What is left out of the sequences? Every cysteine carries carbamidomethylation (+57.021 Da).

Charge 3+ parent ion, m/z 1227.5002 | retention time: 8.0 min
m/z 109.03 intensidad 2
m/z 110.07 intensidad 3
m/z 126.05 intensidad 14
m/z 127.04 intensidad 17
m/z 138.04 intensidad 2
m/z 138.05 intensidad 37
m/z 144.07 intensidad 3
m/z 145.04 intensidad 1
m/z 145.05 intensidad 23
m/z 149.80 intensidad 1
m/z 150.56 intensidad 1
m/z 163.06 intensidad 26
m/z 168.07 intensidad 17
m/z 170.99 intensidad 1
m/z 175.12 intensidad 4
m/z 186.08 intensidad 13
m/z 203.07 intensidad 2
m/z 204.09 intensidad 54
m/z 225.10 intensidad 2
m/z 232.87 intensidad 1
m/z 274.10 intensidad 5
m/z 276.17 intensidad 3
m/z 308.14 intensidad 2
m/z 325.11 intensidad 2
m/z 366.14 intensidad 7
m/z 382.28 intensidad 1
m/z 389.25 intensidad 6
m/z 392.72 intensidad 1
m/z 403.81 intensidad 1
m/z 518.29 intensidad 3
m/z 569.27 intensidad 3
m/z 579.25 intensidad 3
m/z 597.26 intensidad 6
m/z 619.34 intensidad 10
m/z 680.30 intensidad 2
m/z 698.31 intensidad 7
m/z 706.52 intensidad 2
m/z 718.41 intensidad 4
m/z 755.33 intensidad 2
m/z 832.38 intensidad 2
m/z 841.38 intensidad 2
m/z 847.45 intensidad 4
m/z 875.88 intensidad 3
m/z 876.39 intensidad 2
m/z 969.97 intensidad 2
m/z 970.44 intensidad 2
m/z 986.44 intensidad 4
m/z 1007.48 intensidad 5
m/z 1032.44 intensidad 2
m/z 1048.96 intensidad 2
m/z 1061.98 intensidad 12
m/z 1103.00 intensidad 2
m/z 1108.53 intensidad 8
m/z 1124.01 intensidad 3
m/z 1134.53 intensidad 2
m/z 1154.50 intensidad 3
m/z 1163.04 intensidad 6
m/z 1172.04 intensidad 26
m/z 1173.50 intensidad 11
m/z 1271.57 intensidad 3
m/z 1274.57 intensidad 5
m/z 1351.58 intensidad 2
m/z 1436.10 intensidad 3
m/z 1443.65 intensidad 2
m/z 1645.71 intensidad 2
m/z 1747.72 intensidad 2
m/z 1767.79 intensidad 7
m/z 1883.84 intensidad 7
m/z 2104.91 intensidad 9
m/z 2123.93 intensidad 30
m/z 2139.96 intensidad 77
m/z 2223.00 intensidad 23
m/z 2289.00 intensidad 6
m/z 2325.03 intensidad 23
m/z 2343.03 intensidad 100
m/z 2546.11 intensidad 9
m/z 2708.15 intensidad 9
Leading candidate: SDAVSHTGN(HexNAc2Hex7)YTCEVTELTR
Estimated probability: 0.90
PTMs: an N-glycan of composition HexNAc2Hex7 on N9
Chemical formula: C145H234N28O80S
Calculated monoisotopic mass: 3679.4824 Da
Error: -1.0 ppm
Observed mass: 3679.479 Da
Stretches of unproven order: S1-D2, S5-H6
Peak annotations: Y1 2343.03 | Y0 2139.96 | ox HexNAc 204.09 | ox HexNAc fragment 138.05 | Y1²⁺ 1172.04 | ox HexNAc-2H2O 168.07 | ox HexNAc-H2O 186.08 | y5 619.34 | Y2 2546.11 | Y3 2708.15 | y9 1108.53 | ox HexHexNAc 366.14 | y15 1767.79 | b7 698.31 | b6 597.26 | y3 389.25 | b3 274.10 | y8 1007.48 | y7 847.45 | y6 718.41 | y1 175.12 | b6-H2O 579.25 | ox HexNAc fragment 144.07 | imm. H 110.07 | a6 569.27 | y10 1271.57 | y4 518.29 | y2 276.17 | y15-NH3²⁺ 875.88 | b10 1032.44 | internal SH 225.10 | y14-NH3²⁺ 832.38 | b2 203.07 | b7-H2O 680.30 | b8 755.33

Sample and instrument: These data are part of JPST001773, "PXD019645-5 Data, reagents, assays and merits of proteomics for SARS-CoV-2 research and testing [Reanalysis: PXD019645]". Digestion of the proteins employed trypsin. MS/MS acquired on Orbitrap Fusion Lumos.